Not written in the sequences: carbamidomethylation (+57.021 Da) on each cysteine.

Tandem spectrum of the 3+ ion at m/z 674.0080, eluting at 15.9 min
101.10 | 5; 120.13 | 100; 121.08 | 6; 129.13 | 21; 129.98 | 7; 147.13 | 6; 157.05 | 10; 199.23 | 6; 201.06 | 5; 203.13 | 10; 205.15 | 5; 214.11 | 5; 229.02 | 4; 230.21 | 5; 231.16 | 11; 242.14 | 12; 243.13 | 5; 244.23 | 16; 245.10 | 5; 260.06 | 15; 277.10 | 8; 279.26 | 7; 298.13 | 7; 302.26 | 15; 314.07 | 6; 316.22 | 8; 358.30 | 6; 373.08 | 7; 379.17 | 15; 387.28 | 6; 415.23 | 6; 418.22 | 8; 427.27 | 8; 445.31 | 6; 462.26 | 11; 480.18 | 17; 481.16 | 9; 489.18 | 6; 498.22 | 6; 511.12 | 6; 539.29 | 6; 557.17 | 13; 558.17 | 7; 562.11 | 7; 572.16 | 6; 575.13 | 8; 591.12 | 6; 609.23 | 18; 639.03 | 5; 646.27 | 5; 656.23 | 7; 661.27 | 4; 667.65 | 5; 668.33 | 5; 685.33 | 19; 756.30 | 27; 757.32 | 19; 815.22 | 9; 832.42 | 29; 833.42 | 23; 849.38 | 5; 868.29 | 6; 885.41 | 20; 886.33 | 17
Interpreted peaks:
y1: 147.13
y3: 379.17
y4: 480.18
y5: 609.23
y6: 756.30
y7: 885.41
b5: 557.17
b6: 685.33
b7: 832.42
y1-H2O: 129.13
y2-H2O: 260.06
y4-H2O: 462.26
y7-NH3: 868.29
b5-H2O: 539.29
a1: 101.10
immonium F: 120.13
Possible sequences: {"KSLIDQFFGVEFETTMK": "99%"}
Modified residues: none | Chemical formula: C93H142N20O28S | Monoisotopic mass: 2019.0023 Da | Mass error: -0.1 ppm | Bonds covered: 9 of 16 | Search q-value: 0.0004 | Residues the ladder does not order: K1-D5, F8-V10, T15-M16

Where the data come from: The digest was prepared with trypsin. Acquisition instrument: Orbitrap Fusion Lumos. The fragment scans are low resolution (about ±0.5 m/z).